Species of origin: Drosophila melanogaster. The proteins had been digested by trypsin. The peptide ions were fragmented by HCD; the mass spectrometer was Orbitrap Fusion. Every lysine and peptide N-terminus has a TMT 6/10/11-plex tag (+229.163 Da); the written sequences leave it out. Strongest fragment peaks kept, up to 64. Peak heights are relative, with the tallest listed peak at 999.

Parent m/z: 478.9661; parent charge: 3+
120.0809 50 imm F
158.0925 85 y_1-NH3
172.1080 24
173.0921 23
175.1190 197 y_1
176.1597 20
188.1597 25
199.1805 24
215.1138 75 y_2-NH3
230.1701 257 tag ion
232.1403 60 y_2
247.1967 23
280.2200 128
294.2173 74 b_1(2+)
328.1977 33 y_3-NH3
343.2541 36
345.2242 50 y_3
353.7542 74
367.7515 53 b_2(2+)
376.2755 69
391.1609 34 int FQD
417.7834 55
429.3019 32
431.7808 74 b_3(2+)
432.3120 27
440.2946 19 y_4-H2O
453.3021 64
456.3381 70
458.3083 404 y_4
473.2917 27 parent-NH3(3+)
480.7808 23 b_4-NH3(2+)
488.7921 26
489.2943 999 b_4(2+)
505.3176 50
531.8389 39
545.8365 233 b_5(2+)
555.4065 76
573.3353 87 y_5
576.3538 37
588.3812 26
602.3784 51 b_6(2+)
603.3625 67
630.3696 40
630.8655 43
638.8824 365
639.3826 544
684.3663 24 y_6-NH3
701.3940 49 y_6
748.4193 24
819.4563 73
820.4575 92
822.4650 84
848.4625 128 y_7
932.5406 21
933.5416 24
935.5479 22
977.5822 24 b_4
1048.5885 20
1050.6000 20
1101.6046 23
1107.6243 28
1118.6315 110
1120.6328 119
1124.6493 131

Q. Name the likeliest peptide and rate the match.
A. KFQDLIGR - confident

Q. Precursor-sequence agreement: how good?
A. The calculated m/z comes out at 478.9660, for an error of +0.3 ppm.